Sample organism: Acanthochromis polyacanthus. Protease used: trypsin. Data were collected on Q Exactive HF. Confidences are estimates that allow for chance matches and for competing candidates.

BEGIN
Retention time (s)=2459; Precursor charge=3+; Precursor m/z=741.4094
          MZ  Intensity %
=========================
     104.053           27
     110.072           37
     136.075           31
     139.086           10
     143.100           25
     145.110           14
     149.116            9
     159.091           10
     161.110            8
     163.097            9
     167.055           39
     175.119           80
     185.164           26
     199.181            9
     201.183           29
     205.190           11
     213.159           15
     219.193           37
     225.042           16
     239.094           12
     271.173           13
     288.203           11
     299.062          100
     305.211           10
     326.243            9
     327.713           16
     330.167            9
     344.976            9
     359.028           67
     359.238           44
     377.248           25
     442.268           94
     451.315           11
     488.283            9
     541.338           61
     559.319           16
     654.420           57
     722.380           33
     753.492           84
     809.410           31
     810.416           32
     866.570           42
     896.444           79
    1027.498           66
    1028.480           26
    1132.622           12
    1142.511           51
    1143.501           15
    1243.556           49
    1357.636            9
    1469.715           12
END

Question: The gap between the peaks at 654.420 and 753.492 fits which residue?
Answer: The gap amounts to 99.072; the matching residue is valine (V) at residue mass 99.068.

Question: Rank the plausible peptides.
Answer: [iTRAQ8plex]-HVLVILTDMSSYAEALR, firm

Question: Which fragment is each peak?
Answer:
  104.053 imm M
  110.072 imm H
  136.075 imm Y
  175.119 y1
  185.164 internal VL-CO
  213.159 internal VL
  271.173 b2 2+
  288.203 y2
  305.211 cleaved tag
  326.243 internal LVI
  327.713 b3 2+
  330.167 internal LTD
  359.238 y3
  377.248 b4 2+
  442.268 b1
  488.283 y4
  541.338 b2
  559.319 y5
  654.420 b3
  722.380 y6
  753.492 b4
  809.410 y7
  810.416 y7 isotope
  866.570 b5
  896.444 y8
  1027.498 y9
  1142.511 y10
  1243.556 y11
  1469.715 y13

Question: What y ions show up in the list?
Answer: y1, y2, y3, y4, y5, y6, y7, y8, y9, y10, y11 and y13.

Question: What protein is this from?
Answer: Vacuolar proton pump subunit B (A0A3Q1FJP8), residues 283 to 299; number of other genes with the same peptide: 2.

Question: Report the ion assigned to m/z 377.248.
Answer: The ion b4 2+ gives the peak at m/z 377.248; it corresponds to the first 4 residues (HVLV), charge 2+.

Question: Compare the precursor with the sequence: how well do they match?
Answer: The theoretical value, m/z 741.4101, yields a relative error of -0.9 ppm.